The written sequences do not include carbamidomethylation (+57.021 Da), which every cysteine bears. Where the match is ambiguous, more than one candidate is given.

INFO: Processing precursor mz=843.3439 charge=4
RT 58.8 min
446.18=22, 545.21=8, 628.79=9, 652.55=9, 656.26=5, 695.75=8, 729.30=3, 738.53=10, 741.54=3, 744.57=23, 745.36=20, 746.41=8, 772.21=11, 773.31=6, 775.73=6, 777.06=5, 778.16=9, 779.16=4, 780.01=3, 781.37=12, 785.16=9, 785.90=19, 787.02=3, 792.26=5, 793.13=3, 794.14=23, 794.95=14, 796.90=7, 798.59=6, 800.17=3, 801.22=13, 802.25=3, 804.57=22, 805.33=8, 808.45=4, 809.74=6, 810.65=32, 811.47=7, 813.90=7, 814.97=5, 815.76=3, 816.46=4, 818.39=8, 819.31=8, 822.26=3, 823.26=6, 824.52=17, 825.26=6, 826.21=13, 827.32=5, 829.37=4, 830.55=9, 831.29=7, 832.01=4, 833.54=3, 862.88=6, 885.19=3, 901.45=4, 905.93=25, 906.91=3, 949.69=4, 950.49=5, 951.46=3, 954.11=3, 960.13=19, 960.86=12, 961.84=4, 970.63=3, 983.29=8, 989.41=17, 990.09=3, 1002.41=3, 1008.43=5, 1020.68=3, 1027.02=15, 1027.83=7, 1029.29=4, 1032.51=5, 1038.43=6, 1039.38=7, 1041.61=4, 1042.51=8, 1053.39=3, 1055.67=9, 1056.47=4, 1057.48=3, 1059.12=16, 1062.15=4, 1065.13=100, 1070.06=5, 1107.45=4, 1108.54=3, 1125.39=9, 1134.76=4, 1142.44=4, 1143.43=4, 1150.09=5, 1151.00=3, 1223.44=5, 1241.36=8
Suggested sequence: KKS[Phospho]PAT[Phospho]PQAKPDGAAGM[Oxidation]AAEEEEDEYSGGLC
Estimated confidence: 80%
Alternative assignments: KKS[Phospho]PATPQAKPDGAAGM[Oxidation]AAEEEEDEYS[Phospho]GGLC (confidence 10%); other (confidence 10%)
Protein: Gamma-soluble NSF attachment protein (Napg, Q9CWZ7)
Position in protein: 282-312
Species: Mus musculus
Neutral mass: 3369.346 Da
Labelled peaks for the leading candidate:
m/z 785.16: y7
m/z 1029.29: y9 +ED
m/z 628.79: b18+++
m/z 652.55: b19+++ +A
m/z 1042.51: b20++ +E
m/z 738.53: b21+++ +E
m/z 905.93: b25+++
m/z 989.41: b27+++ +YS
m/z 1065.13: b30+++ +GGL
m/z 824.52: b16-H2O++ or b23+++

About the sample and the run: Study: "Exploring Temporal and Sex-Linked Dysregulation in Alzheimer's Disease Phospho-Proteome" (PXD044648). Taxon: Mus musculus. Recorded for this sample: material: hippocampus; time: 9 months of age; extract: TiO2-enriched phosphopeptides. Digestion of the proteins employed trypsin. Instrument = LTQ Orbitrap Elite; fragmentation = CID. Low-resolution MS/MS; allow 0.5 m/z on fragment masses.